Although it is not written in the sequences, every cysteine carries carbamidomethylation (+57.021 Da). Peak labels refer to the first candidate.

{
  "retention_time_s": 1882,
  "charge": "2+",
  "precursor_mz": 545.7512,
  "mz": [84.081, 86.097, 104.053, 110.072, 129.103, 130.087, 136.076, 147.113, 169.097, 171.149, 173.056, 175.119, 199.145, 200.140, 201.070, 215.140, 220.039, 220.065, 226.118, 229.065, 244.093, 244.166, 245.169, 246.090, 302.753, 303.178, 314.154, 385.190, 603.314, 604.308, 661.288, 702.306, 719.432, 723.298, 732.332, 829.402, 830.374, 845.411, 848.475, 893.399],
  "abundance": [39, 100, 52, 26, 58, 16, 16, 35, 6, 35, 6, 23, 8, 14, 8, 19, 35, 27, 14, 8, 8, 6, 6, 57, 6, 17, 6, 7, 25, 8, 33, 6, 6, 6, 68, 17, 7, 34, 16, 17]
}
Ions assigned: y1 (175.119), y2 (303.178), y5 (661.288), y6 (732.332), y7 (845.411), b2 (246.090), b2-NH3 (229.065), NE internal (244.093), imm. L/I (86.097), imm. M (104.053)
Putative IDs:
  MNLADNEQR 99%
Modified residues: none
Backbone bonds with an ion: 5 of 8
Protein match: ATP-binding cassette sub-family B member 6 (Hmt-1, Q9VF20)
Protein positions: 427-435

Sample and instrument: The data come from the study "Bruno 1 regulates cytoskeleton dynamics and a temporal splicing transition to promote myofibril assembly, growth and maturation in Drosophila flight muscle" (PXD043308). Organism: Drosophila melanogaster. Sample details: material: flight muscle. The digestion used trypsin. For these measurements the instrument was Q Exactive HF and fragmentation was done by HCD.